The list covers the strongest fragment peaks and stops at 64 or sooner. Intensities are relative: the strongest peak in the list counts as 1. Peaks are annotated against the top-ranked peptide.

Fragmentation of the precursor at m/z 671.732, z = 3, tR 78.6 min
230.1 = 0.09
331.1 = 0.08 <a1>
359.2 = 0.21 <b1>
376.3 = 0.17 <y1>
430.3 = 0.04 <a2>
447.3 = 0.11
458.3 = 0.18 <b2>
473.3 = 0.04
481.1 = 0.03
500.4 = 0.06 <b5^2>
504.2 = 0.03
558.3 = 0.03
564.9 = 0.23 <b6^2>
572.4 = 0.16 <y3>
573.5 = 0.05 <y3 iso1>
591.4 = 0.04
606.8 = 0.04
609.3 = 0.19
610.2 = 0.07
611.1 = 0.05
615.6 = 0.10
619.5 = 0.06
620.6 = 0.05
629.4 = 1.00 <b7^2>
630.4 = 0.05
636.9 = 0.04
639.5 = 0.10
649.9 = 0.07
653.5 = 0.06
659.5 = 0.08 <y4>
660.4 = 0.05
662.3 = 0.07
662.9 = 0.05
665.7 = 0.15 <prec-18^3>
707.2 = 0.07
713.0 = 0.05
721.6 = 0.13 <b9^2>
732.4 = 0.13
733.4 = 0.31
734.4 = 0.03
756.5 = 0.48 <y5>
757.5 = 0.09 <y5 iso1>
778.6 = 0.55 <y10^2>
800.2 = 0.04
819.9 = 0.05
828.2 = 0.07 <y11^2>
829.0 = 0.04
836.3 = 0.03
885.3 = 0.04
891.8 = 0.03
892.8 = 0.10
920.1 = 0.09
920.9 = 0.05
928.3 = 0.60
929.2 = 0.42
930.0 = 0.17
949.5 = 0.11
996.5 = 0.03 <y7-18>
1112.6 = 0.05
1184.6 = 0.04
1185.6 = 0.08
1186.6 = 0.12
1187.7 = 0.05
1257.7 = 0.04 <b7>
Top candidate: (tmt)-EVPSK(tmt)EEPSPVK(tmt) (99%)
Mods: a TMT 6/10/11-plex tag on the N-terminus, a TMT 6/10/11-plex tag on K5 and a TMT 6/10/11-plex tag on K12
Molecular formula: C82[13C]12H156N17[15N]3O27
Bonds covered: 8 of 11
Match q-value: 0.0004
From protein: Microtubule-associated protein 1B (MAP1B, P46821)
Position in protein: 606-617
Organism: Homo sapiens
Neutral mass: 2012.174 Da
Residues whose order the peaks leave open: P3-K5, P10-V11

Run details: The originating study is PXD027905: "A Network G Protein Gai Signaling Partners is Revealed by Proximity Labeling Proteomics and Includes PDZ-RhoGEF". Sampled organism(s): Homo sapiens. The protease here was trypsin. Measured on Orbitrap Fusion (CID). Fragment m/z values are accurate only to about 0.5.